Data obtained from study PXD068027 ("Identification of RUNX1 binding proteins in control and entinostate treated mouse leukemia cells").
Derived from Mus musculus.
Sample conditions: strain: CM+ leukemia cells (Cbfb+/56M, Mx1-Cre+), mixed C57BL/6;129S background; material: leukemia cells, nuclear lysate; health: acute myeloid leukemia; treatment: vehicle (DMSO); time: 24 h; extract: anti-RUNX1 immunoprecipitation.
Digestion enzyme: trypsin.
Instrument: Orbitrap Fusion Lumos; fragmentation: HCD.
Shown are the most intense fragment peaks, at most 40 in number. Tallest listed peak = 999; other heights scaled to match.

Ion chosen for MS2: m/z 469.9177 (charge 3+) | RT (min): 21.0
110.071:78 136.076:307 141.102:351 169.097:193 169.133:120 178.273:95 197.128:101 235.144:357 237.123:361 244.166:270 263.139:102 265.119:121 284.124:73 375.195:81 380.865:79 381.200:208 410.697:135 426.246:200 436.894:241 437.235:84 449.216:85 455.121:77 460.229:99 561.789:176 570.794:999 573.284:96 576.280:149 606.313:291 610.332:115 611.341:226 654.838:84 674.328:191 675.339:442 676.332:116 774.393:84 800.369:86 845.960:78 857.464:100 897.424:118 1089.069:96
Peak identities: y2 at 244.166, y7 at 857.464, y10++ at 570.794, y10+++ at 380.865, y11++ at 606.313, y12++ at 654.838, y12+++ at 436.894, b2 at 197.128, y10-H2O++ at 561.789, a2 at 169.133, PGE internal at 284.124, immonium H at 110.071
Best match: VPAPGEFSNHKPK
Estimated probability: 90%
Also possible: none
Modified residues: none
Precursor error: +0.4 ppm
Intensity explained: 36%
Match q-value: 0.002
Protein: BMP-2-inducible protein kinase (Bmp2k, Q91Z96)
Protein positions: 394-406
Species: Mus musculus
Precursor neutral mass: 1406.731 Da
Order not fixed by the main ion series: P4-E6, F7-K11, P12-K13